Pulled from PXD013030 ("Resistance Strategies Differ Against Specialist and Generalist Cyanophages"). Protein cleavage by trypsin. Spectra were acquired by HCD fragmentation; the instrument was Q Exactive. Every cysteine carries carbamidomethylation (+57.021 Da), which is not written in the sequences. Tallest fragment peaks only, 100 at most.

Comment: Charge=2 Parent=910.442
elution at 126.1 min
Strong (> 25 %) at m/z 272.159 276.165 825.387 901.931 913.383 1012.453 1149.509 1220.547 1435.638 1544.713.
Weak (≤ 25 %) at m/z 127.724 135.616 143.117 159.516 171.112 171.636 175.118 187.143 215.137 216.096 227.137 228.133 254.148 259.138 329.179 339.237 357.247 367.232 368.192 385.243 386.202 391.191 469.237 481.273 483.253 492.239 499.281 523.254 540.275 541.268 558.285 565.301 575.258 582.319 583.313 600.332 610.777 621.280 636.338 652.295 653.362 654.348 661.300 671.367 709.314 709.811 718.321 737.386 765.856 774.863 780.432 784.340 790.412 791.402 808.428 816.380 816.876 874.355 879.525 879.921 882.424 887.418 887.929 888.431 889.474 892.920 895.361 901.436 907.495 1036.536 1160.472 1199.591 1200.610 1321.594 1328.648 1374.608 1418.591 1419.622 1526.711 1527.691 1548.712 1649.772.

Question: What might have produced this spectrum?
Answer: GITINTAHVEYETDTR - 0.99

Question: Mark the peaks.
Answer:
  175.118 y1
  276.165 y2
  391.191 y3
  492.239 y4
  621.280 y5
  784.340 y6
  913.383 y7
  1012.453 y8
  1149.509 y9
  575.258 y9^2
  1220.547 y10
  610.777 y10^2
  1321.594 y11
  661.300 y11^2
  1435.638 y12
  718.321 y12^2
  1548.712 y13
  774.863 y13^2
  1649.772 y14
  825.387 y14^2
  171.112 b2
  272.159 b3
  385.243 b4
  499.281 b5
  600.332 b6
  671.367 b7
  808.428 b8
  907.495 b9
  1036.536 b10
  1199.591 b11
  1328.648 b12
  1544.713 b14
  259.138 y2-NH3
  652.295 y11-H2O^2
  709.314 y12-H2O^2
  709.811 y12-NH3^2
  765.856 y13-H2O^2
  816.380 y14-H2O^2
  816.876 y14-NH3^2
  254.148 b3-H2O
  367.232 b4-H2O
  481.273 b5-H2O
  582.319 b6-H2O
  653.362 b7-H2O
  790.412 b8-H2O
  791.402 b8-NH3
  1526.711 b14-H2O
  1527.691 b14-NH3
  143.117 a2
  357.247 a4
  780.432 a8
  901.436 p-H2O^2
  901.931 p-NH3^2
  187.143 internal IT-CO
  215.137 internal IT
  216.096 internal NT
  228.133 internal IN
  329.179 internal TIN